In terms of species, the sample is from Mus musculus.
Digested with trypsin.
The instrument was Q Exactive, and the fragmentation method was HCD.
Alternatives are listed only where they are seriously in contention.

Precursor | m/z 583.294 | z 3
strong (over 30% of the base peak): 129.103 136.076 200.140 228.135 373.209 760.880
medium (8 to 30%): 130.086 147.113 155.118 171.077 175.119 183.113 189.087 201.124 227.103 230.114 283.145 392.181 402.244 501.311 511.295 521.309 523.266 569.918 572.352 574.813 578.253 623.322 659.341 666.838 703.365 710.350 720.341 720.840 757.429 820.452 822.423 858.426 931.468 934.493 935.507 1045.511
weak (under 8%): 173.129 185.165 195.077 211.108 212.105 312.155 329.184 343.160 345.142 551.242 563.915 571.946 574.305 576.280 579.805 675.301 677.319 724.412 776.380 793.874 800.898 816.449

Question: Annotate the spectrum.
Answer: 147.113 y1 +K, 373.209 y3 +PE, 501.311 y4 +K, 816.449 y7 +ISD, 931.468 y8 +D, 523.266 y9++ +N, 579.805 y10++ +L, 623.322 y11++ +S, 666.838 y12++ +S, 710.350 y13++ +S, 760.880 y14++ +T, 228.135 b2 +NL, 329.184 b3 +T, 703.365 b7, 1045.511 b10 +NDI, 129.103 y1-H2O, 130.086 y1-NH3, 211.108 b2-NH3, 312.155 b3-NH3, 200.140 a2, 171.077 int TS-H2O, 173.129 int SL-CO, 183.113 int SL-H2O, 189.087 int TS, 201.124 int SL, 227.103 int PE, 343.160 int LND

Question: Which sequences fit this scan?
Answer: NLTSSSLNDISDKPEK
Chance of being right: 99%

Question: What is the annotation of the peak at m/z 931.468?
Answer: m/z 931.468 represents y8, namely the last 8 residues (DISDKPEK), charge 1+.

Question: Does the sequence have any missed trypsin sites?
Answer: No, none.

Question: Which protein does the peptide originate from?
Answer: Electrogenic sodium bicarbonate cotransporter 1 (Slc4a4, O88343), residues 252 to 267.